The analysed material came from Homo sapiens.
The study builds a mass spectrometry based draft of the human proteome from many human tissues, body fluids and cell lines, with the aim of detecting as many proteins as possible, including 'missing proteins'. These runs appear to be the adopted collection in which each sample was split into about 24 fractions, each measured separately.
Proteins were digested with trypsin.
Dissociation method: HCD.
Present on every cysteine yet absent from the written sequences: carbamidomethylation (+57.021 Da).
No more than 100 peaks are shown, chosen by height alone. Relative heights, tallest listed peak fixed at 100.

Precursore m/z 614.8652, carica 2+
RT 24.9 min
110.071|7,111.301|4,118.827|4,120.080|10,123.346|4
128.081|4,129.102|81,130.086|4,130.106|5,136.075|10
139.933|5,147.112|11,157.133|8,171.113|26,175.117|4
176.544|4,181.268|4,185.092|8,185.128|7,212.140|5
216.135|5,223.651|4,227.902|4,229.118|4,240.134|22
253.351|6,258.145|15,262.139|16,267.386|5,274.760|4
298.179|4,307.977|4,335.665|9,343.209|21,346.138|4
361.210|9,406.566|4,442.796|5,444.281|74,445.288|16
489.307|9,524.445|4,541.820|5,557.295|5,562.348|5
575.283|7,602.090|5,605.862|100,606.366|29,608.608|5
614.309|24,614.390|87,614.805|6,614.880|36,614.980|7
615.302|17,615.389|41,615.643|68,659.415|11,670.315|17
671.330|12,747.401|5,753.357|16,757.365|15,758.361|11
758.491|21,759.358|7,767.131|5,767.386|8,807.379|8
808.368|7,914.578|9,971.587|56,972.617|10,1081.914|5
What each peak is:
- y1-H2O, 129.102
- y1-NH3, 130.086
- y1-H2O 13C, 130.106
- y1, 147.112
- b2-H2O, 240.134
- b2, 258.145
- y2, 262.139
- y3, 361.210
- y4, 489.307
- b11++, 541.820
- precursor-H2O++, 605.862
- precursor-H2O++ 13C, 606.366
- y6, 659.415
- y7, 758.491
- y9, 914.578
- y10, 971.587
Hits:
#1 [+42.0106]-SKGGVVGIKVDK, 0.99
Modifications: acetylation on the N-terminus | Monoisotopic mass: 1227.7187 Da | Bond coverage: 8 of 11 | Taxon: Homo sapiens | Precursor neutral mass: 1227.716 Da